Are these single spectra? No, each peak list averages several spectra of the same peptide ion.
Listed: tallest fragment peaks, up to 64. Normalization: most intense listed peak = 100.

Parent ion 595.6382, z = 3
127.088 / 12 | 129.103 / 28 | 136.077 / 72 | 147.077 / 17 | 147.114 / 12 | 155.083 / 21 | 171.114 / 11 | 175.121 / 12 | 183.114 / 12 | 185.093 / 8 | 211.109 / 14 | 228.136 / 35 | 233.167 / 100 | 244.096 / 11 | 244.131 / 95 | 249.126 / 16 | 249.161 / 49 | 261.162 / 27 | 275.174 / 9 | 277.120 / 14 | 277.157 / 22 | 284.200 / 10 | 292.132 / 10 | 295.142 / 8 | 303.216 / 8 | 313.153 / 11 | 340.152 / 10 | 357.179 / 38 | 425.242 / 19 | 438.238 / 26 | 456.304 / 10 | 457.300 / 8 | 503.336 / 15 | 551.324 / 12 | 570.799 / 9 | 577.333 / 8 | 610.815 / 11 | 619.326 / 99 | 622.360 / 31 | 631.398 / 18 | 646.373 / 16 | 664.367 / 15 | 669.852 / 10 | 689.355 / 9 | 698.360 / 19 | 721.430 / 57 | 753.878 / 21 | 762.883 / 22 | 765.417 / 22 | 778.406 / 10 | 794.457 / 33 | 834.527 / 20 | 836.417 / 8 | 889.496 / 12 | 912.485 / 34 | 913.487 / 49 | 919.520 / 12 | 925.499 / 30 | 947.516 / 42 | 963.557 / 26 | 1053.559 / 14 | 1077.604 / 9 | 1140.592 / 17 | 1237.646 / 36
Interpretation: LFEGTPSQMYQSLRK
Estimated probability: 99%
Cleavages seen: 13 of 14
Order not fixed by the main ion series: S12-L13
Marked peaks:
mz,ion
129.103,y1-H2O
136.077,imm Y
147.114,y1
233.167,a2
261.162,b2
295.142,internal PSQ-H2O
303.216,y2
313.153,internal PSQ
503.336,y4
570.799,y9^2
610.815,y10-NH3^2
619.326,y10^2
631.398,y5
669.852,y11^2
689.355,y12-H2O^2
698.360,y12^2
753.878,y13-H2O^2
762.883,y13^2
794.457,y6
836.417,y14^2
925.499,y7
1053.559,y8
1140.592,y9
1237.646,y10

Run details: Biological source: Escherichia coli. The data were collected using HCD fragmentation.